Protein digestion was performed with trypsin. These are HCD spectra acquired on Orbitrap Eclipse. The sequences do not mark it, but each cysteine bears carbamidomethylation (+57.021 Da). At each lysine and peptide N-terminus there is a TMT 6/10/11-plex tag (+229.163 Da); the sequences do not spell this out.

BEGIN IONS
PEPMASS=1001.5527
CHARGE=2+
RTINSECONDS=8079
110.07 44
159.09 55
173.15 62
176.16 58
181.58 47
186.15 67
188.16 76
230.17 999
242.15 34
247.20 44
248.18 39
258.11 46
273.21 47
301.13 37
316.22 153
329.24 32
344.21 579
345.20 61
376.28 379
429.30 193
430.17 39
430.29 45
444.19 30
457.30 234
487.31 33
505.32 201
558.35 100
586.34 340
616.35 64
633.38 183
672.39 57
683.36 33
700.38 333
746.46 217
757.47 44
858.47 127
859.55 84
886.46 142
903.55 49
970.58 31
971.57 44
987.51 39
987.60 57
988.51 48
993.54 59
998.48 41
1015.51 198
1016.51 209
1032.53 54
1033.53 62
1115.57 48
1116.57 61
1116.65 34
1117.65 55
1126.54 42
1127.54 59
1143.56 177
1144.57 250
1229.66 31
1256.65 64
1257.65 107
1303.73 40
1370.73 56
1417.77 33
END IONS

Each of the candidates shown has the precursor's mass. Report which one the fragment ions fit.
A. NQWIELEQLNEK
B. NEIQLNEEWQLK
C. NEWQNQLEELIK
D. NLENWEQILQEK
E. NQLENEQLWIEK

D
For the b and y ions, the match counts are 4 for A, 3 for B, 4 for C, 15 for D and 4 for E.

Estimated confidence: near certain
Identified fragments: 376.28 = y1 | 505.32 = y2 | 633.38 = y3 | 746.46 = y4 | 859.55 = y5 | 987.60 = y6 | 1116.65 = y7 | 344.21 = b1 | 457.30 = b2 | 586.34 = b3 | 700.38 = b4 | 886.46 = b5 | 1015.51 = b6 | 1143.56 = b7 | 1256.65 = b8 | 487.31 = y2-18 | 616.35 = y3-17 | 970.58 = y6-17 | 683.36 = b4-17 | 998.48 = b6-17 | 1126.54 = b7-17 | 316.22 = a1 | 429.30 = a2 | 558.35 = a3 | 672.39 = a4 | 858.47 = a5 | 987.51 = a6 | 1115.57 = a7 | 242.15 = int. QI | 258.11 = int. EQ | 301.13 = int. NW | 430.17 = int. ENW | 444.19 = int. WEQ | 159.09 = imm. W | 230.17 = whole tag | 988.51 = a6 iso1 | 1016.51 = b6 iso1 | 1116.57 = a7 iso1 | 1127.54 = b7-17 iso1 | 1144.57 = b7 iso1